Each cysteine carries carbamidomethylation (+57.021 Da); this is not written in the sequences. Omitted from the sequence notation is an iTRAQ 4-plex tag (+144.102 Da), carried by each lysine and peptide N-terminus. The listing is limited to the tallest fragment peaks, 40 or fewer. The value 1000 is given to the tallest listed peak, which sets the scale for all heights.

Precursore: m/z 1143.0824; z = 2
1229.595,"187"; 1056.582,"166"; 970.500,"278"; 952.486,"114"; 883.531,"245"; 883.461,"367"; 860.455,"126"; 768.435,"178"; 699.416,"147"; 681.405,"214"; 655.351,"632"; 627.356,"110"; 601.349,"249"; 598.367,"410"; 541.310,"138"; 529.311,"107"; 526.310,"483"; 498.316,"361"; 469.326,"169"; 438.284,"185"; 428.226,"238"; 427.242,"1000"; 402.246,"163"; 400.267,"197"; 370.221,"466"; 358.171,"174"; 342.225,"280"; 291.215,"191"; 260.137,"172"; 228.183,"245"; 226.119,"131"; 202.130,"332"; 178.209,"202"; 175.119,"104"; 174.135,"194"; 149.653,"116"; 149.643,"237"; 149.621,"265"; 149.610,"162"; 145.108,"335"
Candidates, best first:
#1 GPAGVELN(deam)SMQPVKETPGNA, 99%
Molecular formula: C92[13C]6H161N25[15N]2O33S
Theoretical neutral mass: 2284.1613 Da
Error: -4.8 ppm
Backbone bonds with an ion: 11 of 19
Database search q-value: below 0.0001
Protein: Solute carrier family 2, facilitated glucose transporter member 3 (Slc2a3, P32037)
Species: Mus musculus
Identified fragments: 358.171 = y4, 860.455 = y7, 1056.582 = y9, 202.130 = b1, 370.221 = b3, 427.242 = b4, 526.310 = b5, 655.351 = b6, 768.435 = b7, 883.461 = b8, 970.500 = b9, 1229.595 = b11, 952.486 = b9-H2O, 174.135 = a1, 342.225 = a3, 498.316 = a5, 627.356 = a6, 226.119 = int QP, 402.246 = int KE, 469.326 = int PVK, 598.367 = int PVKE, 699.416 = int PVKET, 145.108 = cleaved tag

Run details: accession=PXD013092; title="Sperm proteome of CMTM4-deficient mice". The sample is from Mus musculus. Conditions of this sample: material: sperm; itraq mix: Cmtm4 knockout and wild type. The proteins had been digested by trypsin. Instrument = Q Exactive.